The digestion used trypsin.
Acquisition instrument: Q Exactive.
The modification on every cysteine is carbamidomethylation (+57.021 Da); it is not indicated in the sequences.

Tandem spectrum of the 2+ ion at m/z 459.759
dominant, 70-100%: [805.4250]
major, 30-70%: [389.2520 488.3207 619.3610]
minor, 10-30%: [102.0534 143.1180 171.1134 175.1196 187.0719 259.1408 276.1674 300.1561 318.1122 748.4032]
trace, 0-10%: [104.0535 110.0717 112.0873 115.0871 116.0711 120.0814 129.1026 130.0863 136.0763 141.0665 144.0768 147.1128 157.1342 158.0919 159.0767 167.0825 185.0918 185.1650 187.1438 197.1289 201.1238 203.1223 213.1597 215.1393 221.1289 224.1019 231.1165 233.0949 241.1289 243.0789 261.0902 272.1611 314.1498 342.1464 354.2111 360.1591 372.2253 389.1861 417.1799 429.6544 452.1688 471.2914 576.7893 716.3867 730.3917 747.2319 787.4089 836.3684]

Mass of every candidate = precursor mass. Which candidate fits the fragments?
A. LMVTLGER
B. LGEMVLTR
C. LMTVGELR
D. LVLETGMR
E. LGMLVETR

Result: B, LGEMVLTR. A count of matched b and y ions gives 2 for A, 9 for B, 2 for C, 3 for D and 5 for E.

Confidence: secure
Fragment assignments:
  805.4250 y7
  619.3610 y5
  488.3207 y4
  389.2520 y3
  171.1134 b2
  175.1196 y1
  748.4032 y6
  276.1674 y2
  300.1561 b3
  318.1122 int(GEM)
  259.1408 y2-NH3
  143.1180 a2
  187.0719 int(GE)
  104.0535 M immonium
  372.2253 y3-NH3
  203.1223 int(MV-CO)
  261.0902 int(EM)
  158.0919 y1-NH3
  787.4089 y7-H2O
  417.1799 int(GEMV)
  231.1165 int(MV)
  233.0949 int(EM-CO)
  215.1393 int(LT)
  112.0873 R-NH3 immonium
  272.1611 a3
  185.1650 int(VL-CO)
  159.0767 int(GE-CO)
  213.1597 int(VL)
  360.1591 int(EMV)
  471.2914 y4-NH3
  730.3917 y6-H2O
  197.1289 int(LT-H2O)
  243.0789 int(EM-H2O)
  187.1438 int(LT-CO)
  342.1464 int(EMV-H2O)